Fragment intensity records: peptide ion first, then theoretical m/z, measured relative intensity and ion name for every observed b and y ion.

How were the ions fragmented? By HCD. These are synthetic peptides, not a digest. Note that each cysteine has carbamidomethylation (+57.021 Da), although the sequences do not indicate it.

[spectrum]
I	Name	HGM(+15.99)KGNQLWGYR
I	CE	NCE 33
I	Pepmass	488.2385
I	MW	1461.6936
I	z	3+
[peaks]
175.119,"20.8" y1|195.088,"8.1" b2|291.145,"3.2" y4^2|321.145,"10.1" b6^2|338.182,"3.3" y2
342.123,"4.0" b3|385.174,"3.9" b7^2|395.204,"43.8" y3|441.716,"5.1" b8^2|470.218,"5.0" b4
527.240,"1.9" b5|561.296,"3.8" y9^2|563.267,"1.8" b10^2|581.283,"100.0" y4|641.282,"4.2" b6
663.325,"6.2" y11^2|694.367,"27.3" y5|769.341,"1.9" b7|822.426,"5.7" y6|936.469,"2.1" y7
993.490,"3.7" y8

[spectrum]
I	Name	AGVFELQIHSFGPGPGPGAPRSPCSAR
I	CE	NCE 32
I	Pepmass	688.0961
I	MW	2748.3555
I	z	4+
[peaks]
129.066,"12.8" b2|175.119,"32.2" y1|228.134,"50.5" b3|333.188,"19.8" y3|375.203,"5.9" b4
385.861,"7.1" y11^3|437.219,"15.7" y13^3|465.732,"7.4" y8^2|488.577,"10.8" y15^3|504.245,"6.5" b5
507.584,"4.9" y16^3|578.288,"22.6" y11^2|606.799,"17.9" y12^2|617.329,"13.5" b6|631.304,"48.8" y19^3
643.830,"6.0" b12^2|655.325,"47.1" y13^2|668.999,"12.0" y20^3|683.836,"33.4" y14^2|711.685,"11.1" y21^3
732.362,"51.1" y15^2|749.380,"56.5" y22^3|760.873,"76.0" y16^2|769.394,"13.3" b15^2|792.394,"59.9" y23^3
834.407,"55.1" y17^2|835.409,"33.6" b25^3|841.417,"100.0" y24^3|858.472,"9.8" b8|877.923,"70.4" y18^2
946.453,"87.5" y19^2|995.531,"37.0" b9|1002.995,"23.8" y20^2

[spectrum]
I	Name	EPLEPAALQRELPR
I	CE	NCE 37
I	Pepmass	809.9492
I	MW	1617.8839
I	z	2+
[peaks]
175.119,"23.0" y1|227.103,"11.4" b2|272.172,"22.9" y2|340.187,"19.7" b3|385.256,"24.3" y3
456.275,"1.7" y7^2|469.229,"7.0" b4|491.793,"3.0" y8^2|514.298,"9.7" y4|527.312,"2.4" y9^2
553.304,"1.3" b10^2|575.838,"100.0" y10^2|640.359,"8.3" y11^2|670.399,"2.4" y5|696.902,"5.8" y12^2
745.428,"77.2" y13^2|798.458,"2.2" y6|911.542,"3.5" y7|982.579,"2.9" y8|1053.616,"2.6" y9
1105.600,"4.7" b10|1150.669,"25.5" y10|1234.643,"4.6" b11|1279.712,"5.0" y11|1347.727,"3.2" b12
1392.796,"2.0" y12|1444.779,"3.0" b13